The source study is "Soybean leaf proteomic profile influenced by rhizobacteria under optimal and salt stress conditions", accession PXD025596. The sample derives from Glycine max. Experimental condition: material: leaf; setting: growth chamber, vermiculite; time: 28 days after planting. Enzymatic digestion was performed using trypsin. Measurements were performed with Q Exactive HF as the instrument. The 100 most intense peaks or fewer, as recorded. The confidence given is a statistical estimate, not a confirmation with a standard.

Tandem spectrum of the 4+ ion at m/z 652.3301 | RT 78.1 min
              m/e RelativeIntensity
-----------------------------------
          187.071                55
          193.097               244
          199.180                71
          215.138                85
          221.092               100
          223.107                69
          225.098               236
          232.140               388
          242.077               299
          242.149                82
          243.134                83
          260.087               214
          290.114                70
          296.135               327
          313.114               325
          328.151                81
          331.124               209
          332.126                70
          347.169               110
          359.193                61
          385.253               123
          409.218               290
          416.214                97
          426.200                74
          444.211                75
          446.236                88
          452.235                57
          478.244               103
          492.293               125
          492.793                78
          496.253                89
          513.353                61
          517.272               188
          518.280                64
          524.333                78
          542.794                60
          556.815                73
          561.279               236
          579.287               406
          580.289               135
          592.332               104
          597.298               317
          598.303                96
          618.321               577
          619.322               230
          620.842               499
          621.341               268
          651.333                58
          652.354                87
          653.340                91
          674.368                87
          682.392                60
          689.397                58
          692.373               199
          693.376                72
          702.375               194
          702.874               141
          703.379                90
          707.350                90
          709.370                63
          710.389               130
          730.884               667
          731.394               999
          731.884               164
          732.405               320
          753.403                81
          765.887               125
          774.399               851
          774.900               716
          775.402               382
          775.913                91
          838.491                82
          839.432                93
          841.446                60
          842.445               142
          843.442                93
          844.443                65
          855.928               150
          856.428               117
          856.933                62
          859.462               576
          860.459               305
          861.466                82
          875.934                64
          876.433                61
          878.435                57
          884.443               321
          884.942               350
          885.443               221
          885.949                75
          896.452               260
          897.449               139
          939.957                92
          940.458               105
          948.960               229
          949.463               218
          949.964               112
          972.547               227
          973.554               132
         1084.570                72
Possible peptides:
1. SHALSTIEGYSGYGAEQGEKPLRR (99%)
Modified residues: none
Chemical formula: C112H176N34O38
Theoretical neutral mass: 2605.2885 Da
Precursor mass error: +1.1 ppm
Share of listed intensity explained: 56%
Cleavages seen: 15 of 23
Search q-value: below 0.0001
What each peak is:
* 187.071 = int EG
* 193.097 = int GY-28
* 215.138 = int TI
* 221.092 = int GY
* 225.098 = b2
* 243.134 = int IE
* 296.135 = b3
* 409.218 = b4
* 478.244 = b5-18
* 492.293 = y8^2+
* 492.793 = y8^2+ iso1
* 496.253 = b5
* 524.333 = y4-17
* 556.815 = y9^2+
* 579.287 = b6-18
* 580.289 = b6-18 iso1
* 592.332 = y10^2+
* 597.298 = b6
* 598.303 = b6 iso1
* 620.842 = y11^2+
* 621.341 = y11^2+ iso1
* 682.392 = a7
* 692.373 = b7-18
* 693.376 = b7-18 iso1
* 702.375 = y12^2+
* 702.874 = y12^2+ iso1
* 703.379 = y12^2+ iso2
* 710.389 = b7
* 730.884 = y13^2+
* 765.887 = y14-17^2+
* 774.399 = y14^2+
* 774.900 = y14^2+ iso1
* 775.402 = y14^2+ iso2
* 838.491 = y7-17
* 839.432 = b8
* 855.928 = y15^2+
* 856.428 = y15^2+ iso1
* 856.933 = y15^2+ iso2
* 875.934 = y16-17^2+
* 876.433 = y16-17^2+ iso1
* 878.435 = b9-18
* 884.443 = y16^2+
* 884.942 = y16^2+ iso1
* 885.443 = y16^2+ iso2
* 885.949 = y16^2+ iso3
* 896.452 = b9
* 897.449 = b9 iso1
* 939.957 = y17-18^2+
* 940.458 = y17-18^2+ iso1
* 948.960 = y17^2+
* 949.463 = y17^2+ iso1
* 949.964 = y17^2+ iso2
Likely co-fragmented peptide: DGSALQLTAVDGR, charge 2, m/z 651.83; its peaks: y2 232.140, b3 260.087, b4 331.124, y3 347.169, b5 444.211, y4 446.236, y5 517.272, y6 618.321, y8 859.462, y9 972.547